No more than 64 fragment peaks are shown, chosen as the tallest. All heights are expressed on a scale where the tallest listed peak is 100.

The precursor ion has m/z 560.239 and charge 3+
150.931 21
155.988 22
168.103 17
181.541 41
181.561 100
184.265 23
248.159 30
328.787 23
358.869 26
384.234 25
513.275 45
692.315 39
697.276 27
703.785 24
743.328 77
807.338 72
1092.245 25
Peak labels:
| m/z | ion |
|---|---|
| 248.159 | y2 |
| 692.315 | y6 |
| 807.338 | y7 |
| 384.234 | b3 |
| 513.275 | b4 |
| 743.328 | b6 |
Peptide: (cam)-RVAEDDEDDDVDTK (tentative, 40%); else something else (tentative, 60%)
Measured neutral mass: 1677.695 Da

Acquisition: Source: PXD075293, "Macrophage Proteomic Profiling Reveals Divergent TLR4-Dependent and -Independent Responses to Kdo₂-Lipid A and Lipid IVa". Species: Mus musculus. Immortalized mouse bone-marrow-derived macrophages were stimulated with hexa-acylated Kdo2-lipid A or tetra-acylated lipid IVa extracellularly, by transfection, or by Pam3CSK4 priming followed by transfection (non-canonical inflammasome stimulation), and profiled by label-free proteomics. These runs are a pilot comparing acyloxyacyl hydrolase (AOAH) knockout and wild-type macrophages under double stimulation with Kdo2-lipid A. Cleaved with trypsin. Fragment spectra were generated by HCD and measured on LTQ Orbitrap Elite.